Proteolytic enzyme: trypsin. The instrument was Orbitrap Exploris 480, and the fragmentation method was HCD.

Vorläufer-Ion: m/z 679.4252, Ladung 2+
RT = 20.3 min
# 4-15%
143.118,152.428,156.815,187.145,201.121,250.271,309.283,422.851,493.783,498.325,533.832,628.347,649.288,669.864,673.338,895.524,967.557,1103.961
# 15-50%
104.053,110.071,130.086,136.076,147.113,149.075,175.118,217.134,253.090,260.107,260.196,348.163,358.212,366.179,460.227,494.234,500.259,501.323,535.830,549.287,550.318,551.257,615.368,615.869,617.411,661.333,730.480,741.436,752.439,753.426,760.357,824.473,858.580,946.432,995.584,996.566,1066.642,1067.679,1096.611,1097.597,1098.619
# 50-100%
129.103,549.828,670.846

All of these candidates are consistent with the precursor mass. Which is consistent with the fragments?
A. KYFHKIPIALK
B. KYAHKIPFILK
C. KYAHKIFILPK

Choice B, KYAHKIPFILK.

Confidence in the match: 99%
Fragment annotation: 129.103 (y1-18), 549.828 (b9(2+)), 617.411 (y5), 260.196 (y2), 110.071 (imm. H), 147.113 (y1), 136.076 (imm. Y), 730.480 (y6), 741.436 (b6), 615.869 (y10(2+) iso1), 615.368 (y10(2+)), 858.580 (y7), 130.086 (y1-17), 358.212 (int IPF), 500.259 (b4), 628.347 (b5), 498.325 (y8(2+)), 533.832 (y9(2+)), 967.557 (b8-18)